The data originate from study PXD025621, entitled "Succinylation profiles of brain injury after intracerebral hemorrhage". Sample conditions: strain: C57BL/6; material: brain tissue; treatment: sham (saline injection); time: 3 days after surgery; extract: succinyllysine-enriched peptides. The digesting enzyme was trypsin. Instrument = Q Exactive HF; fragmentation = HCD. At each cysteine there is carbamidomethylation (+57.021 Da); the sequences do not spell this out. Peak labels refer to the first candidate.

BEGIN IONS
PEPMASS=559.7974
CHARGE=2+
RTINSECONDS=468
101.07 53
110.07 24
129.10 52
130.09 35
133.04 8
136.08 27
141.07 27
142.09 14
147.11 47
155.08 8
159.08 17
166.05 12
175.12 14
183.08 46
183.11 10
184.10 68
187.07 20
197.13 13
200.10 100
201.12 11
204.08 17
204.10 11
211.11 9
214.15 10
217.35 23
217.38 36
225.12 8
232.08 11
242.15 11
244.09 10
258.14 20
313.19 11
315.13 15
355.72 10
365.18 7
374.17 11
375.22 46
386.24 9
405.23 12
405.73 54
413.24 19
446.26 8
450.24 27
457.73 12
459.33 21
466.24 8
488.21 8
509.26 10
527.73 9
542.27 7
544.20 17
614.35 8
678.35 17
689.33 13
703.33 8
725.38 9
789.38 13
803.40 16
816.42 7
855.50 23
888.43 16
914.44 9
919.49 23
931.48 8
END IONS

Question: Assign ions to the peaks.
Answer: 101.07: immonium Q, 129.10: y1-H2O+, 130.09: y1-NH3+, 147.11: y1+, 183.08: b2-NH3+, 200.10: b2+, 313.19: b3+, 386.24: y4-CH4SO+, 450.24: y4+, 614.35: y5-CH4SO+, 678.35: y5+, 789.38: y6-NH3+, 855.50: y7-CH4SO+, 919.49: y7+

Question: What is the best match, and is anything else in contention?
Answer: AQLQK(succ)GM(ox)VK
Assignment confidence: 99%

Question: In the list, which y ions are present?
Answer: y1, y4, y5 and y7.

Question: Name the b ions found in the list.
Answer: b2 and b3.